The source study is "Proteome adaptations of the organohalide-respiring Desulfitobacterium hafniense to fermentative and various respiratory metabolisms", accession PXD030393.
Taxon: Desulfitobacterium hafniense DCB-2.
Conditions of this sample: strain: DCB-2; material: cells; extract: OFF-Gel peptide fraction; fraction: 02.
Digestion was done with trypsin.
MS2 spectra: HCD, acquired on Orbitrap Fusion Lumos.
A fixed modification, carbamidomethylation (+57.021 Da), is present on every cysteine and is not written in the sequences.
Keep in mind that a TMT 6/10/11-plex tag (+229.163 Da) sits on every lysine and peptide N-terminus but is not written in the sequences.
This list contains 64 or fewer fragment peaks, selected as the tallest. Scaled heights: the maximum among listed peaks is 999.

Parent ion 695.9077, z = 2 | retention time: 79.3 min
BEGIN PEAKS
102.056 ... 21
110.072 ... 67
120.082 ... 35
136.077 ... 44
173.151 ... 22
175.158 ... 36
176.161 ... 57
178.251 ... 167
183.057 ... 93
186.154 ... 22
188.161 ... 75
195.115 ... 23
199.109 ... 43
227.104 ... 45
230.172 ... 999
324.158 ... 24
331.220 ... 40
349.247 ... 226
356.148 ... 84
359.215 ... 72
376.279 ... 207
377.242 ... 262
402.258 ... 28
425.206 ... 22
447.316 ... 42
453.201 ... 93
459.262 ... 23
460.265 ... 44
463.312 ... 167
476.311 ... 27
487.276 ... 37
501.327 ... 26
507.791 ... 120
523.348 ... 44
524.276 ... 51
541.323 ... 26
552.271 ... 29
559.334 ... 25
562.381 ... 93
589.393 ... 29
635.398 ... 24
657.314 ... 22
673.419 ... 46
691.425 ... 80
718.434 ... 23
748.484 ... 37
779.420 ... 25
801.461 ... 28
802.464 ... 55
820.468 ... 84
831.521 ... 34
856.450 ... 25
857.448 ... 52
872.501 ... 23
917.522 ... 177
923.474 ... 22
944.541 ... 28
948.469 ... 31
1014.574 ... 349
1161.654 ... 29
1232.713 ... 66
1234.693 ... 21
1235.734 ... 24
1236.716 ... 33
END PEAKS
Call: FPPEEVSK, 0.99
Modified residues: only the fixed ones
Theoretical neutral mass: 1389.7910 Da
Backbone bonds with an ion: 7 of 7
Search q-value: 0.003
Protein: Formate dehydrogenase, alpha subunit (Dhaf_1398, B8FNS9)
Location: 475-482
Taxon: Desulfitobacterium hafniense
Precursor neutral mass: 1389.801 Da
Residues whose order the peaks leave open: none
Fragment assignments: cleaved tag at 230.172, y7 at 1014.574, b1 at 377.242, a1 at 349.247, y1 at 376.279, y6 at 917.522, y2 at 463.312, y7^2+ at 507.791, y3 at 562.381, PPEE internal at 453.201, PEE internal at 356.148, y5 at 820.468, y4 at 691.425, y5-H2O at 802.464, y4-H2O at 673.419, immonium F at 120.082, PPEEV internal at 552.271, PPE internal at 324.158, y6^2+ at 459.262, immonium E at 102.056